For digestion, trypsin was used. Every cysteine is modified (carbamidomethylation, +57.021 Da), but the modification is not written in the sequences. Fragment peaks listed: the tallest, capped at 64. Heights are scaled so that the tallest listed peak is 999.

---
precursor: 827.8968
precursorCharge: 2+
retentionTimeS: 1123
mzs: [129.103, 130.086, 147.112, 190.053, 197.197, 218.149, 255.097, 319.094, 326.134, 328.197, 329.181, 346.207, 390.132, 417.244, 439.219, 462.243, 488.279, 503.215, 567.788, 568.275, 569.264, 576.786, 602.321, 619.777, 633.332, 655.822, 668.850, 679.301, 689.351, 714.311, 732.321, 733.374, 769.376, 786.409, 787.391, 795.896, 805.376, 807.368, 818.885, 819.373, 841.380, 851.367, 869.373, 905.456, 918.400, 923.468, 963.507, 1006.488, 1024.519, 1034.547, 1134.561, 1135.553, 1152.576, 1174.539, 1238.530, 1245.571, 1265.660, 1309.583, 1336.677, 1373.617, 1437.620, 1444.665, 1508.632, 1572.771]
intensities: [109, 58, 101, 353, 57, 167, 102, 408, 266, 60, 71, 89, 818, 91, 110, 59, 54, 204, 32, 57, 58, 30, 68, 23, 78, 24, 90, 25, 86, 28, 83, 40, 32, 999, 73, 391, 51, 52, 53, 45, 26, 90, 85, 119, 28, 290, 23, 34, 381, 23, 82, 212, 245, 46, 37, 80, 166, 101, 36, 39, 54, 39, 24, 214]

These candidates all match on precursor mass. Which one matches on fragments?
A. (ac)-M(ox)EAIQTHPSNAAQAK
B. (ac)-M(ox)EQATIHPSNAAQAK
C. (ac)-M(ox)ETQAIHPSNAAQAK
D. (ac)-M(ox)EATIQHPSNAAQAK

The answer is (ac)-M(ox)EAIQTHPSNAAQAK, option A.

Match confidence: 99%
Fragment ions: 129.103 y1-H2O; 130.086 y1-NH3; 147.112 y1; 190.053 b1; 218.149 y2; 255.097 b2-CH4SO; 319.094 b2; 326.134 b3-CH4SO; 328.197 y3-H2O; 329.181 y3-NH3; 346.207 y3; 390.132 b3; 417.244 y4; 439.219 b4-CH4SO; 462.243 y9++; 488.279 y5; 503.215 b4; 567.788 y11-H2O++; 568.275 y11-NH3++; 569.264 internal PSNAAQ; 576.786 y11++; 602.321 y6; 619.777 b11++; 633.332 y12++; 668.850 y13++; 689.351 y7; 714.311 b6-H2O; 732.321 b6; 733.374 y14++; 769.376 y8-NH3; 786.409 y8; 795.896 precursor-CH4SO++; 805.376 b7-CH4SO; 818.885 precursor-H2O++; 819.373 precursor-NH3++; 841.380 a7; 851.367 b7-H2O; 869.373 b7; 905.456 y9-H2O; 923.468 y9; 1006.488 y10-H2O; 1024.519 y10; 1134.561 y11-H2O; 1135.553 y11-NH3; 1152.576 y11; 1174.539 b11-CH4SO; 1238.530 b11; 1265.660 y12; 1309.583 b12; 1336.677 y13; 1437.620 b13